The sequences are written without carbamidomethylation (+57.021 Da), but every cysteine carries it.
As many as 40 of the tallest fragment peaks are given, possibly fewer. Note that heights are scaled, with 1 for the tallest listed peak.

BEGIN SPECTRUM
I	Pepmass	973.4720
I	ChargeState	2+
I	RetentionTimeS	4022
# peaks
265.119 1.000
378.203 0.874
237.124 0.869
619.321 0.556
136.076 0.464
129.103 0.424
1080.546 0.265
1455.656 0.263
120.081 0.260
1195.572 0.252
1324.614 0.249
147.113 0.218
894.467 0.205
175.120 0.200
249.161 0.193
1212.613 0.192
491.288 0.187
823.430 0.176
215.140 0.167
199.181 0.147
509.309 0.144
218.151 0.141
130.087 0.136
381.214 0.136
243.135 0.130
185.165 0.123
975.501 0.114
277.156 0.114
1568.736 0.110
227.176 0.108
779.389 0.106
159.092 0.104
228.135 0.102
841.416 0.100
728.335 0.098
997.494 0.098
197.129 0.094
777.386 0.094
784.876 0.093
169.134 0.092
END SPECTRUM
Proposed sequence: TYLLMEDWANAEKYAK
Confidence: 99%
Precursor error: +0.2 ppm
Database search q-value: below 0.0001
Fragment assignments: y1-H2O 129.103, y1-NH3 130.087, immonium Y 136.076, y1 147.113, immonium W 159.092, LL-CO internal 199.181, y2 218.151, LL internal 227.176, a2 237.124, YL-CO internal 249.161, b2 265.119, YL internal 277.156, b3 378.203, y3 381.214, b4 491.288, y4 509.309, y12++ 728.335, y13++ 784.876, y7 823.430, y14++ 841.416, y8 894.467, y9 1080.546, y10 1195.572, y11 1324.614, y12 1455.656, y13 1568.736

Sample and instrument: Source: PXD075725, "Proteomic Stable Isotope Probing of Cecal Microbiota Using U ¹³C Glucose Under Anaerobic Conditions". Conditions of this sample: organism: mouse cecal microbiota; treatment: 100% U-13C glucose labelling; medium: deoxygenated M9 medium with 0.3 g/L sodium thioglycolate; setting: anaerobic incubation. Digestion was done with trypsin. The measurements used Orbitrap Fusion Lumos as the mass spectrometer and HCD for fragmentation.